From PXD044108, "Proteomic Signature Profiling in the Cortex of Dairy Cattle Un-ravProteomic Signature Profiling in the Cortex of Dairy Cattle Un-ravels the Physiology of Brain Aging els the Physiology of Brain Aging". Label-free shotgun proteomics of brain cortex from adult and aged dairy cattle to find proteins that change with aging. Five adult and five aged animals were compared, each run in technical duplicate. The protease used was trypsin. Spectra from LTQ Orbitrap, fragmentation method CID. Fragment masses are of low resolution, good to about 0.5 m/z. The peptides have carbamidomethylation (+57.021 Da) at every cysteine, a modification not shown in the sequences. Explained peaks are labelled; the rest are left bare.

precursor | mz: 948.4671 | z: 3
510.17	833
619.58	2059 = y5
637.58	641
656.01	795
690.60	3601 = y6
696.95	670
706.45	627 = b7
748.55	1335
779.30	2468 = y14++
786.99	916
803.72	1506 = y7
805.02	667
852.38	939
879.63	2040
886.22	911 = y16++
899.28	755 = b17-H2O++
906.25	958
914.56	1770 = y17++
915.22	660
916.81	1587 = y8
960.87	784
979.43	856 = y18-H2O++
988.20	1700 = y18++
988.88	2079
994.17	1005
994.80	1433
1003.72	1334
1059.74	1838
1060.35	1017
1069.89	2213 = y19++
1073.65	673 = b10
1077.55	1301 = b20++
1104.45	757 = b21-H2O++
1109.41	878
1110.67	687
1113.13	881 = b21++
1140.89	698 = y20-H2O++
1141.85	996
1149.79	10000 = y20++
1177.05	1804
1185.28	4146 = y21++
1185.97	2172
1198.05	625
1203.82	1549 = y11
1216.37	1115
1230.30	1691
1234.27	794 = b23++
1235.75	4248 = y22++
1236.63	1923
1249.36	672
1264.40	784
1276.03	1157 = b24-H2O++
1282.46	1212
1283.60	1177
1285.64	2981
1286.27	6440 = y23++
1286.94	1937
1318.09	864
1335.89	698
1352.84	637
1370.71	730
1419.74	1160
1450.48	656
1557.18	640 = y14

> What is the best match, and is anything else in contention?
NGTTTACYFGTIHTDSSLLLAEITEK (near certain, 99%)

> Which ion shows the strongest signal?
That peak, m/z 1149.79, is y20++: the last 20 residues (CYFGTIHTDSSLLLAEITEK), charge 2+.

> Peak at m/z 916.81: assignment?
The peak at m/z 916.81 is y8: the last 8 residues (LLAEITEK), charge 1+.